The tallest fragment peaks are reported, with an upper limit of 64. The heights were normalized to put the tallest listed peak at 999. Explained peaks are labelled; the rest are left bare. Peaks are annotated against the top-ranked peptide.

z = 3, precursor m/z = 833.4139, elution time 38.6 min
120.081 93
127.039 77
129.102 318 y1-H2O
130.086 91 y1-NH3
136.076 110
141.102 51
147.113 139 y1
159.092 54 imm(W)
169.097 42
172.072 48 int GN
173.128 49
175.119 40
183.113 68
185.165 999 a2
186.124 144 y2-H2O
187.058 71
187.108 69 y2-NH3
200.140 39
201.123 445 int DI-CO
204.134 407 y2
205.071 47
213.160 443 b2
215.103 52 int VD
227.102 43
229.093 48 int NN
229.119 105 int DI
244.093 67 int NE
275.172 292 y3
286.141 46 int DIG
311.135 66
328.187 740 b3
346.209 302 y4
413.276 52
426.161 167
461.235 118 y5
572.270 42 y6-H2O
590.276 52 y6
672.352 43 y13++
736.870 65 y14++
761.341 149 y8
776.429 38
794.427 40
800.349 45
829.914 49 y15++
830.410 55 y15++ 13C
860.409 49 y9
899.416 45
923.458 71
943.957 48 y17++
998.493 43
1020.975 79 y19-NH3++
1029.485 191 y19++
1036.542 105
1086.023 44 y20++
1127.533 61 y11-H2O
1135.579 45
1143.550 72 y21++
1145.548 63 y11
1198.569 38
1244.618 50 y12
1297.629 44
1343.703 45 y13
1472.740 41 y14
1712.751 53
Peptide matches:
- LVDIGNNNWEVVREVGNEDAAGK	99%
Mods: none
Elemental formula: C106H168N32O38
Explained intensity: 80%
Cleavages seen: 17 of 22
Residues whose order the peaks leave open: L1-V2, G5-N6, R13-E14, G16-N17

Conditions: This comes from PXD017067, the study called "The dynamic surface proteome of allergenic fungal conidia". Experimental condition: organism: Alternaria alternata; material: resting conidia. The sample was digested using trypsin. MS instrument: Q Exactive.